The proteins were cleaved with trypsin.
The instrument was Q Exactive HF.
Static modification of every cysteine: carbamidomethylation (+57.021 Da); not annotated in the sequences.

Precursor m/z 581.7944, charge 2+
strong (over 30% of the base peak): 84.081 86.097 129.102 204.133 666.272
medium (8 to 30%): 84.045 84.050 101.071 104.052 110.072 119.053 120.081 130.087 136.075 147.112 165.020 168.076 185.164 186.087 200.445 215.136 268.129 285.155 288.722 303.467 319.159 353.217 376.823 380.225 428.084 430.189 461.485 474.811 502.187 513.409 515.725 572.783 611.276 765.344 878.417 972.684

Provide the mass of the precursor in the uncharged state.
Evaluating 2 × (m/z − 1.00728) gives 1161.574 Da.

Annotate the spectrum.
84.045,imm E-H2O
84.081,imm K-NH3
86.097,imm L/I
101.071,a1
104.052,imm M
129.102,y1-H2O
130.087,y1-NH3
147.112,y1
168.076,b2-H2O
186.087,b2
204.133,y2
268.129,b3-NH3
285.155,b3
319.159,y3
380.225,b4-H2O
430.189,y4-H2O
572.783,prec-H2O 2+
666.272,y6
765.344,y7
878.417,y8

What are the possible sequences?
QGVLVSMEN(deam)GK
Confidence in the match: confident
Not ruled out: none

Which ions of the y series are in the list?
y1, y2, y3, y6, y7 and y8.

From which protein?
Large ribosomal subunit assembly factor BipA (bipA, A0ABM5LW21), residues 487 to 497.

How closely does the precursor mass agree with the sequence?
Against the calculated m/z of 581.7923, the error is +3.7 ppm.

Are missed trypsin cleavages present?
No missed cleavages.